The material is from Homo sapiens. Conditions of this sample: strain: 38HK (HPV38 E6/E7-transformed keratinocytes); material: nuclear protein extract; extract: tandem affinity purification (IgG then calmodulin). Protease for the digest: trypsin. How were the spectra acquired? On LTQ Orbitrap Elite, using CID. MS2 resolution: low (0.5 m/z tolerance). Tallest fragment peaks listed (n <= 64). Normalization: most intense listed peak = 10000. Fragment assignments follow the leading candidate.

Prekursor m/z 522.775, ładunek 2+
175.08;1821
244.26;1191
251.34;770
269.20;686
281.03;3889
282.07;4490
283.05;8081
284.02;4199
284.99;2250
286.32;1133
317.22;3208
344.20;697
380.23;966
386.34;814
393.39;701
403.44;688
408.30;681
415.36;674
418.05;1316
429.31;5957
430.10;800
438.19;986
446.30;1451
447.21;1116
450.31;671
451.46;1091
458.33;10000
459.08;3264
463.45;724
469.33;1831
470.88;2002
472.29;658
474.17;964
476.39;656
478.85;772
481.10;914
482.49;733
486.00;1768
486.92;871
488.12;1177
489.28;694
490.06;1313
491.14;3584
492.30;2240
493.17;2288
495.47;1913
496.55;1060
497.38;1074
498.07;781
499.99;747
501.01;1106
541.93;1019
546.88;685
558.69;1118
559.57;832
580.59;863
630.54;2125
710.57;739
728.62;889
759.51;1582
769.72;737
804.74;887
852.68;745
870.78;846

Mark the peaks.
175.08 -> y1, 317.22 -> y3, 446.30 -> y4, 630.54 -> y6, 759.51 -> y7, 380.23 -> y7++, 458.33 -> y8++, 286.32 -> b2, 415.36 -> b3, 269.20 -> b2-NH3, 469.33 -> b4-NH3, 710.57 -> b6-H2O, 852.68 -> b8-H2O

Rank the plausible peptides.
1. EREALEAAR [0.99]

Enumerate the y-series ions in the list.
y1, y3, y4, y6, y7 and y8.

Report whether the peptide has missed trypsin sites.
No cut occurred after R2, so the count is 1.